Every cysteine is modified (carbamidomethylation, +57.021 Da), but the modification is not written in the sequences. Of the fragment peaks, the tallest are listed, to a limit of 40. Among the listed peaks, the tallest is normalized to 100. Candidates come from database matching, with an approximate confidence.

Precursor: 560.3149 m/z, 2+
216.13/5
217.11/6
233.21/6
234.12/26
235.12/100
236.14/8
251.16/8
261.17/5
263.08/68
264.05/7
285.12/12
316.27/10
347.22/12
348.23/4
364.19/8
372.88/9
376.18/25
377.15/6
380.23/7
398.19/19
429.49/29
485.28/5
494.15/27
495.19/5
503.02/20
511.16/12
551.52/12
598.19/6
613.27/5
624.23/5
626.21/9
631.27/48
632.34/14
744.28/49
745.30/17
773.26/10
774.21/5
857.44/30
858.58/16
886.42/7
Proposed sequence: DFLLHFLSK (0.99)
Monoisotopic mass: 1118.6124 Da
Explained intensity: 85%
Source protein: Probable peptide export ATP-binding protein YydI (yydI, Q45593)
Species: Bacillus subtilis
Order not fixed by the main ion series: S8-K9
Explained peaks: 235.12 -> a2 | 263.08 -> b2 | 744.28 -> y6 | 631.27 -> y5 | 857.44 -> y7 | 429.49 -> y7^2 | 494.15 -> y4 | 234.12 -> y2 | 376.18 -> b3 | 503.02 -> y8^2 | 745.30 -> y6 M+1 | 858.58 -> y7 M+1 | 632.34 -> y5 M+1 | 347.22 -> y3 | 551.52 -> precursor-18^2 | 773.26 -> b6 | 316.27 -> y5^2 | 626.21 -> b5 | 372.88 -> y6^2 | 886.42 -> b7 | 598.19 -> a5 | 217.11 -> y2-17 | 377.15 -> b3 M+1 | 495.19 -> y4 M+1 | 216.13 -> y2-18 | 613.27 -> y5-18 | 774.21 -> b6 M+1

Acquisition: Taxonomy: Bacillus subtilis subsp. subtilis NCIB 3610 = ATCC 6051 = DSM 10. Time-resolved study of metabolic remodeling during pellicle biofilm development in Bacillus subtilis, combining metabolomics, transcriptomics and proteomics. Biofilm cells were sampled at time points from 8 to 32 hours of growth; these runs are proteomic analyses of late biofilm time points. Sample conditions: strain: NCIB 3610; material: pellicle biofilm cells; time: 32 h. The proteins had been digested by trypsin. Tandem mass spectra were obtained by HCD. Low-resolution MS/MS; allow 0.5 m/z on fragment masses.